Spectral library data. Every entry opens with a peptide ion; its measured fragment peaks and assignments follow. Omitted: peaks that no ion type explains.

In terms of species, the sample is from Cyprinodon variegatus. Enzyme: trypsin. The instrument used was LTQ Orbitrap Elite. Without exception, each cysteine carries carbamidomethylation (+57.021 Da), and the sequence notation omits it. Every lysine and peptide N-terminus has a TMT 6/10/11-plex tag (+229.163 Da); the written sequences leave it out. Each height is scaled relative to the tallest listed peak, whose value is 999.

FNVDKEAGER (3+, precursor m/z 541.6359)
102.055 : 116 <E immonium>
112.087 : 101 <R-NH3 immonium>
120.081 : 222 <F immonium>
158.093 : 129 <y1-NH3+>
175.119 : 529 <y1+>
230.170 : 999 <whole tag>
349.244 : 119 <a1+>
377.239 : 166 <b1+>
432.219 : 283 <y4+>
491.281 : 234 <b2+>
705.378 : 314 <b4+>
918.521 : 314 <y6+>
1062.633 : 160 <b5+>
1163.682 : 136 <a6+>
1191.671 : 163 <b6+>
1246.659 : 204 <y9+>
1622.889 : 579 <precursor+>
Posterior probability: 99%

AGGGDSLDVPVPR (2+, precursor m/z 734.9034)
158.092 : 60 <y1-NH3+>
169.133 : 84 <internal-VP-CO>
175.119 : 157 <y1+>
197.128 : 96 <internal-VP>
230.170 : 556 <whole tag>
255.145 : 555 <y2-NH3+>
272.172 : 301 <y2+>
273.213 : 122 <a1+>
301.207 : 111 <b1+>
316.151 : 77 <internal-DSL>
468.293 : 233 <y4+>
567.361 : 999 <y5+>
587.298 : 225 <b5+>
674.329 : 197 <b6+>
882.505 : 197 <y8+>
902.440 : 965 <b8+>
1001.503 : 164 <b9+>
1168.592 : 119 <y12+>
1468.799 : 305 <precursor+>
Posterior probability: 99%

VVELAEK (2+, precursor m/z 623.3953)
230.170 : 999 <whole tag>
301.244 : 288 <a1+>
329.239 : 346 <b1+>
376.276 : 172 <y1+>
400.312 : 44 <a2+>
428.307 : 159 <b2+>
505.318 : 112 <y2+>
529.355 : 64 <a3+>
557.350 : 367 <b3+>
576.355 : 172 <y3+>
642.439 : 53 <a4+>
670.433 : 175 <b4+>
689.440 : 128 <y4+>
741.470 : 116 <b5+>
818.480 : 125 <y5+>
870.514 : 48 <b6+>
917.550 : 141 <y6+>
1245.781 : 329 <precursor+>
Posterior probability: 99%

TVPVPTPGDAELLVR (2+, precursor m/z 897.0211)
169.133 : 95 <internal-VP-CO>
171.113 : 64 <internal-PT-CO>
175.119 : 216 <y1+>
197.129 : 80 <internal-VP>
199.108 : 79 <internal-PT>
230.170 : 452 <whole tag>
270.108 : 165 <internal-PGD>
303.223 : 351 <a1+>
331.218 : 999 <b1+>
341.147 : 92 <internal-PGDA>
402.292 : 287 <a2+>
412.275 : 64 <b2-H2O+>
430.286 : 600 <b2+>
470.188 : 141 <internal-PGDAE>
500.354 : 102 <y4+>
527.341 : 75 <b3+>
583.269 : 136 <internal-PGDAEL>
598.414 : 126 <a4+>
626.406 : 206 <b4+>
700.434 : 583 <y6+>
824.507 : 84 <b6+>
969.535 : 172 <y9+>
1167.634 : 542 <y11+>
1363.756 : 694 <y13+>
Posterior probability: 99%

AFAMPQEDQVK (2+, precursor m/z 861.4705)
230.170 : 993 <whole tag>
273.213 : 250 <a1+>
301.207 : 486 <b1+>
355.162 : 124 <internal-PQE>
373.136 : 51 <internal-QED>
376.276 : 379 <y1+>
420.281 : 212 <a2+>
448.276 : 686 <b2+>
470.188 : 123 <internal-PQED>
475.345 : 134 <y2+>
491.318 : 270 <a3+>
519.313 : 999 <b3+>
586.376 : 63 <y3-NH3+>
598.245 : 85 <internal-PQEDQ>
603.402 : 208 <y3+>
622.358 : 135 <a4+>
650.354 : 386 <b4+>
697.313 : 72 <internal-PQEDQV>
718.427 : 77 <y4+>
847.474 : 114 <y5+>
1072.582 : 403 <y7+>
1119.527 : 55 <b8+>
Posterior probability: 99%

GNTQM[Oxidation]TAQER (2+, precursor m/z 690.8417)
101.071 : 184 <Q immonium>
158.092 : 255 <y1-NH3+>
175.119 : 904 <y1+>
230.170 : 559 <whole tag>
287.192 : 229 <b1+>
373.240 : 224 <a2+>
401.235 : 303 <b2+>
474.287 : 330 <a3+>
502.281 : 396 <b3+>
503.258 : 999 <y4+>
602.346 : 751 <a4+>
604.305 : 317 <y5+>
630.340 : 719 <b4+>
713.378 : 359 <b5-CH4SO+>
814.424 : 191 <b6-CH4SO+>
815.401 : 193 <y7-CH4SO+>
885.463 : 227 <b7-CH4SO+>
Posterior probability: 99%